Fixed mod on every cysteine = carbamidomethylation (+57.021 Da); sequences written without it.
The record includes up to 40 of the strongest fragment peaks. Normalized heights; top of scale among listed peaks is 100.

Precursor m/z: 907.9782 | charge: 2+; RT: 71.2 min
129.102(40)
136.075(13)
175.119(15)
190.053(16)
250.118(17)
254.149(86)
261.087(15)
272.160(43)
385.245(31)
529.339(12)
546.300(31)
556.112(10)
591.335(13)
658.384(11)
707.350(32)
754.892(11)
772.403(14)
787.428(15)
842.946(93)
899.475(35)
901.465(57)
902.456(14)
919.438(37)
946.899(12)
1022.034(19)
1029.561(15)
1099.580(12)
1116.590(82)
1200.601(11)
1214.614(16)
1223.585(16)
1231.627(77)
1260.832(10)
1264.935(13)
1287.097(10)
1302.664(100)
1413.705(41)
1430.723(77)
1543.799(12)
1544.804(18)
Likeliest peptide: ASLLQADSKNEELQIR
Probability: 90%
Competing matches: -
Calculated mass: 1813.9534 Da; Precursor error: -6.4 ppm; Explained intensity: 67%; Bond coverage: 11 of 15; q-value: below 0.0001; Protein match: COP9 signalosome complex subunit 4 (MEDL_24758, A0A8S3RWI4); Residues: 684-699; Protein's organism: Mytilus edulis; Order not fixed by the main ion series: A1-L3, L13-I15
Labelled peaks: y11 (1302.66), b3-H2O (254.15), y9 (1116.59), y12 (1430.72), y10 (1231.63), y7 (901.47), b3 (272.16), y12-NH3 (1413.71), prec-NH3++ (899.48), y12-NH3++ (707.35), b4 (385.25), y13 isotope (1544.80), y10-NH3 (1214.61), y8 (1029.56), y1 (175.12), y6 (787.43), y13++ (772.40), y13 (1543.80), y4 (529.34), y9-NH3 (1099.58), y5 (658.38)

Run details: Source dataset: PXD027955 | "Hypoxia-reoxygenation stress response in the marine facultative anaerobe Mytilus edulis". Material from Mytilus edulis was analysed. Conditions of this sample: material: digestive gland mitochondria; extract: phosphoprotein enrichment; treatment: normoxic control. Protease for the digest: trypsin. Spectra were acquired on Q Exactive.